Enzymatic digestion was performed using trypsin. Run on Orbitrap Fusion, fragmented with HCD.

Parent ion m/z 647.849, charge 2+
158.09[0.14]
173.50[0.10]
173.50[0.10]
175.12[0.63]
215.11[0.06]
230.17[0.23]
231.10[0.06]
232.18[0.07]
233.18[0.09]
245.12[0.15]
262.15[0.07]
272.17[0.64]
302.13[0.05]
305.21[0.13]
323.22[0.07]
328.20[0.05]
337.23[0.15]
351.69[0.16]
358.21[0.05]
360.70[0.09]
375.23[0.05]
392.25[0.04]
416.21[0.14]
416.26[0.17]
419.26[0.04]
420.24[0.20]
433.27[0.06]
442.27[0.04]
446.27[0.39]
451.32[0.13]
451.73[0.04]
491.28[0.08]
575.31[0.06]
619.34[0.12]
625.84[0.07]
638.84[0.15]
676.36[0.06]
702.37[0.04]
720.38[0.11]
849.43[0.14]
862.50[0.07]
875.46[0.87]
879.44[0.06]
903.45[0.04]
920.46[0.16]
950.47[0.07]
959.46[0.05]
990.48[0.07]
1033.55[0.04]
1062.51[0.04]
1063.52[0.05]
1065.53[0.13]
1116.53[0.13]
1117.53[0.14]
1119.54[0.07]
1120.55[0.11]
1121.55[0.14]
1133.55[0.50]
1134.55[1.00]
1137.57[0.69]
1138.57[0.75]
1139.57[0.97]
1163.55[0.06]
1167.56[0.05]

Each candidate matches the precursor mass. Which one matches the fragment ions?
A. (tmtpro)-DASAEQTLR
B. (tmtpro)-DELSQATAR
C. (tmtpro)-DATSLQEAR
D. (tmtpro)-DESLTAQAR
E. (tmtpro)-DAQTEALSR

Candidate E: (tmtpro)-DAQTEALSR. Ion types: b and y; matched: 4 for A, 3 for B, 4 for C, 3 for D and 14 for E.

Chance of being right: 99%
Assignments: {"875.46": "y8+", "175.12": "y1+", "446.27": "y4+", "420.24": "b1+", "920.46": "b6+", "245.12": "y2-NH3+", "638.84": "p-H2O++", "158.09": "y1-NH3+", "849.43": "b5+", "305.21": "whole tag", "619.34": "b3+", "720.38": "b4+", "491.28": "b2+", "262.15": "y2+", "575.31": "y5+", "676.36": "y6+", "375.23": "y3+", "358.21": "y3-NH3+", "302.13": "int TEA", "1033.55": "b7+", "392.25": "a1+", "702.37": "b4-H2O+"}